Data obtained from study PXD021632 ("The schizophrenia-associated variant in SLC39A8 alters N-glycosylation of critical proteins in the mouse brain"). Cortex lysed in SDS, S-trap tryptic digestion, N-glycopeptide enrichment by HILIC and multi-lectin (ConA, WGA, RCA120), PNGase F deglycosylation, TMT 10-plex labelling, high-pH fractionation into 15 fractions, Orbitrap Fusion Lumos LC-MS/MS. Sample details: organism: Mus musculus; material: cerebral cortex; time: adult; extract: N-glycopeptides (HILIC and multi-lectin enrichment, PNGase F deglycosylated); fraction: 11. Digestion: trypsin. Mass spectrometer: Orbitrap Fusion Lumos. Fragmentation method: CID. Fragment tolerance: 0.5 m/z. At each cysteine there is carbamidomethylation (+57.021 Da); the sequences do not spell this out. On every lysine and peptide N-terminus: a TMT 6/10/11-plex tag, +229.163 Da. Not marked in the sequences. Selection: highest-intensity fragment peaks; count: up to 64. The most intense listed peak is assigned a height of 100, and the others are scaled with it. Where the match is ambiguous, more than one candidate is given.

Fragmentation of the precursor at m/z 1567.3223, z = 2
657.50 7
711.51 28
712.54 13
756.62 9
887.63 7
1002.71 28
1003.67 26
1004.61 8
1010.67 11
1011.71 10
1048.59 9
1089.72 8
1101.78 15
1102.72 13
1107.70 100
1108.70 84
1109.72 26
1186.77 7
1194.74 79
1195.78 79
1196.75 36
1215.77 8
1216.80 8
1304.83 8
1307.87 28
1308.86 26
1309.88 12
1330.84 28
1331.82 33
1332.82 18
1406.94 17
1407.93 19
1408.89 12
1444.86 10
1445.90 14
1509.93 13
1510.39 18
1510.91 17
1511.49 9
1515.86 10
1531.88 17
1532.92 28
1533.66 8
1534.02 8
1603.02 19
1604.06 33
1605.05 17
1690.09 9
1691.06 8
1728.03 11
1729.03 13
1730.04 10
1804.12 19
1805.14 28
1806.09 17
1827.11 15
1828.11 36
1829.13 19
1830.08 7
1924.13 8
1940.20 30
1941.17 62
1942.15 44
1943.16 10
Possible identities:
1. VTINVMDVNDNSPVVISPPSN[Deamidated]TSFK, probable
Calculated monoisotopic mass: 3132.6419 Da
Cleavages seen: 15 of 24
Precursor neutral mass: 3132.630 Da
Residues whose order the peaks leave open: V1-N4, P13-V14, P19-N21, T22-K25
Peak assignments:
657.50 7 b4
711.51 28 y4
712.54 13 y4 13C
756.62 9 b5
887.63 7 b6
1002.71 28 b7
1003.67 26 unknown
1004.61 8 unknown
1010.67 11 y7
1011.71 10 unknown
1048.59 9 unknown
1089.72 8 y8-H2O
1101.78 15 b8
1102.72 13 b8 13C
1107.70 100 y8
1108.70 84 y8 13C
1109.72 26 unknown
1186.77 7 unknown
1194.74 79 y9
1195.78 79 unknown
1196.75 36 unknown
1215.77 8 b9
1216.80 8 unknown
1304.83 8 unknown
1307.87 28 y10
1308.86 26 y10 13C
1309.88 12 unknown
1330.84 28 b10
1331.82 33 unknown
1332.82 18 unknown
1406.94 17 y11
1407.93 19 unknown
1408.89 12 unknown
1444.86 10 b11
1445.90 14 unknown
1509.93 13 unknown
1510.39 18 unknown
1510.91 17 unknown
1511.49 9 unknown
1515.86 10 unknown
1531.88 17 b12
1532.92 28 unknown
1533.66 8 unknown
1534.02 8 unknown
1603.02 19 y13
1604.06 33 unknown
1605.05 17 unknown
1690.09 9 y14
1691.06 8 y14 13C
1728.03 11 b14
1729.03 13 b14 13C
1730.04 10 unknown
1804.12 19 y15
1805.14 28 unknown
1806.09 17 unknown
1827.11 15 b15
1828.11 36 unknown
1829.13 19 unknown
1830.08 7 unknown
1924.13 8 unknown
1940.20 30 b16
1941.17 62 unknown
1942.15 44 unknown
1943.16 10 unknown